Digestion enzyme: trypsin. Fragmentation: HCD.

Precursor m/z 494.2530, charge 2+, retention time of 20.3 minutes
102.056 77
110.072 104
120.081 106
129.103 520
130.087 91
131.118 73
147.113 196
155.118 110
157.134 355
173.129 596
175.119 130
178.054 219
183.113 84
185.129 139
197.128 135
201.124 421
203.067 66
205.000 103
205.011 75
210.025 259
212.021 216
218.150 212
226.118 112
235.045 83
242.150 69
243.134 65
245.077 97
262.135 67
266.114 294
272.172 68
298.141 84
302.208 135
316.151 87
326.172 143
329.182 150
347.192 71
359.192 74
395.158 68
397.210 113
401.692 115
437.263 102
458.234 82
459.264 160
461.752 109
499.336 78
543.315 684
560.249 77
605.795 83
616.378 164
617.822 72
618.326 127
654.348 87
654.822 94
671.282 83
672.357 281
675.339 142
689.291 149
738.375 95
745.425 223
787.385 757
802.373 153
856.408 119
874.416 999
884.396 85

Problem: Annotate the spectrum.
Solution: 874.416 (y8), 787.385 (y7), 543.315 (y5), 173.129 (a2), 129.103 (y1-H2O), 201.124 (b2), 672.357 (y6), 218.150 (y2), 147.113 (y1), 329.182 (y3-H2O), 326.172 (int. EPV), 197.128 (int. PV), 856.408 (y8-H2O), 397.210 (int. PVEA), 245.077 (int. DE), 130.087 (y1-NH3), 316.151 (b3), 654.348 (y6-H2O), 298.141 (b3-H2O), 183.113 (b2-H2O), 102.056 (imm(E)), 347.192 (y3), 203.067 (int. SD)

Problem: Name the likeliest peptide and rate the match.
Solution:
1. LSDEPVEAK 99%

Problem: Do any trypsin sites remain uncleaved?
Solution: There are none.

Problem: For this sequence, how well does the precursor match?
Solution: With a calculated m/z of 494.2533, the error comes to -0.6 ppm.